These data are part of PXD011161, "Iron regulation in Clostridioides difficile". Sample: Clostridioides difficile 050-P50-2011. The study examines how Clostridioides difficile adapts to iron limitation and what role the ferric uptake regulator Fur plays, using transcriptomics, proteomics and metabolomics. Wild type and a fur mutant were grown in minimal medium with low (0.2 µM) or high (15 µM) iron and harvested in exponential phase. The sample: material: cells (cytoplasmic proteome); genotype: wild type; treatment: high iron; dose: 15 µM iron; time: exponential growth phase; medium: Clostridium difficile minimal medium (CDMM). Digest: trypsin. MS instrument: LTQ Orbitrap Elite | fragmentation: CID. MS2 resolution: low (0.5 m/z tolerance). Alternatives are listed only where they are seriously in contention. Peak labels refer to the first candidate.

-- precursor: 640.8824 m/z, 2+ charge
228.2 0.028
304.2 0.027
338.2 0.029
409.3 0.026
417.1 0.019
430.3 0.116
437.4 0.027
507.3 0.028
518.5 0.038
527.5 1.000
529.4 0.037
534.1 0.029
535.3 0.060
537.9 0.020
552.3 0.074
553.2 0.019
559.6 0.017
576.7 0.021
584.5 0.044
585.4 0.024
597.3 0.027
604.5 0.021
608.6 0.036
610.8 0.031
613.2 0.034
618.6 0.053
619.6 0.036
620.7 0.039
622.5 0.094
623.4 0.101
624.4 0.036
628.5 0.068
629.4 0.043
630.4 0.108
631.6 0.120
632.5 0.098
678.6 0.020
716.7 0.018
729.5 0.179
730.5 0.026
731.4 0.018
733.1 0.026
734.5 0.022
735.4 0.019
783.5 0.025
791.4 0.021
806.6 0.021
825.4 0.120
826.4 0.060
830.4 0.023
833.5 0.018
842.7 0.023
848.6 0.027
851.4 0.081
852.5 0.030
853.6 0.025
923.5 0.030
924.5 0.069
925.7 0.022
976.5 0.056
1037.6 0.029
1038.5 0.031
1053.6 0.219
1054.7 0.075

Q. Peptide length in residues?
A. The peptide has 12 residues.

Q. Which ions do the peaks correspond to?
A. 228.2: b2; 430.3: y4; 527.5: y10++; 529.4: y5; 535.3: b5-NH3; 552.3: b5; 553.2: b5 13C; 623.4: a6; 630.4: y6; 631.6: prec-H2O++; 729.5: y7; 730.5: y7 13C; 734.5: b7-H2O; 825.4: y8-NH3; 826.4: y8-NH3 13C; 833.5: b8-H2O; 851.4: b8; 852.5: b8 13C; 1053.6: y10; 1054.7: y10 13C

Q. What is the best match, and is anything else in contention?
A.
1) LNPNIVTVPVSK (high)

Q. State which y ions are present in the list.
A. y4, y5, y6, y7 and y10.